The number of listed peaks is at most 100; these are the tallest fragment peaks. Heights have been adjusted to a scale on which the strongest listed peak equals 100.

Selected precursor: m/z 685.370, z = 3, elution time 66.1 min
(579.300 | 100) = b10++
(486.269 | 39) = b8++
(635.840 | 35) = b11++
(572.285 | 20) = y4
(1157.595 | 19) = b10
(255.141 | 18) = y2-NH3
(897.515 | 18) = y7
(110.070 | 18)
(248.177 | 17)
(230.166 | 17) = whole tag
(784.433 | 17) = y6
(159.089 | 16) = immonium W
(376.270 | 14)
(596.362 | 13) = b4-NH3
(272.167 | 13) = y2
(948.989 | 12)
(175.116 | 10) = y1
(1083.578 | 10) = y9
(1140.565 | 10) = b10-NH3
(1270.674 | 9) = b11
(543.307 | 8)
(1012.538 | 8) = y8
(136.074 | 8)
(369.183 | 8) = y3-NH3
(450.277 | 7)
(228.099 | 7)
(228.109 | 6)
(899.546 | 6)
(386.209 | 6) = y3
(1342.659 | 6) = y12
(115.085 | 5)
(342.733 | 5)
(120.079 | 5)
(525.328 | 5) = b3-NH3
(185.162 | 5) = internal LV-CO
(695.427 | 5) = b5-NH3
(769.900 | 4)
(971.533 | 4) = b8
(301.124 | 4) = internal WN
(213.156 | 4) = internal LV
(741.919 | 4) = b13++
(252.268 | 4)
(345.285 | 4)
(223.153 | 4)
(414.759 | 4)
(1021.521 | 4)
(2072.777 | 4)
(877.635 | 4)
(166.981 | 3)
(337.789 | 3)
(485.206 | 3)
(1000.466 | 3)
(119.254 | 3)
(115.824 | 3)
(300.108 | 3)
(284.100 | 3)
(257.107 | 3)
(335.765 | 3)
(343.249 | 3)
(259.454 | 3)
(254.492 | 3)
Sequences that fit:
  (tmt)-GRVAVGSDADLVIWNPR, fairly high
PTMs: a TMT 6/10/11-plex tag on the N-terminus
Share of listed intensity explained: 69%
Backbone bonds with an ion: 9 of 16
Precursor neutral mass: 2053.088 Da
Residues whose order the peaks leave open: G1-V5, G6-D8, V12-I13

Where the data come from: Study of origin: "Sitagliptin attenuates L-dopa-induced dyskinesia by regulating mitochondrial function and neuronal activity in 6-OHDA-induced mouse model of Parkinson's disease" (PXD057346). Species sampled: Mus musculus. Recorded for this sample: run type: fraction series; material: striatum; mixed conditions: vehicle + L-dopa and sitagliptin + L-dopa; fraction: fraction 03. Proteins were cut into peptides with trypsin. The instrument in this experiment was Orbitrap Exploris 240; ions were fragmented by HCD.